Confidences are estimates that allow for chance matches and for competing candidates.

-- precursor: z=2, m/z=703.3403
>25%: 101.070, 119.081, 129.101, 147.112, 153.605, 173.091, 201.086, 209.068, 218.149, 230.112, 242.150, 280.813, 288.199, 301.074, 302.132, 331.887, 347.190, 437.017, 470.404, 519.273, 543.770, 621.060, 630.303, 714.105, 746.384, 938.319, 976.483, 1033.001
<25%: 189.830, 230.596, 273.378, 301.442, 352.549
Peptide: AETQTEVQTAEAK
Confidence: 99%
Next best: none
PTMs: none
Bonds covered: 7 of 12
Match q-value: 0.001
Peak annotations:
201.086  b2
173.091  a2
976.483  y9
129.101  y1-H2O
230.112  internal TQ
147.112  y1
630.303  y6-NH3
218.149  y2
519.273  y5
347.190  y3
543.770  y10-H2O²⁺
302.132  b3
101.070  immonium Q

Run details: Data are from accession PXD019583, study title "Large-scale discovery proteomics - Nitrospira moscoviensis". Origin (species): Nitrospira moscoviensis. Conditions of this sample: run type: fraction series; strain: M-1; genome: NZ_CP011801.1; material: cells; medium: NOB mineral salts medium with nitrite; setting: membrane bioreactor, steady state; extract: soluble protein fraction, high pH reversed-phase fractionated; fraction: high pH fraction 1. Protease used: trypsin. Tandem mass spectra were obtained on Q Exactive.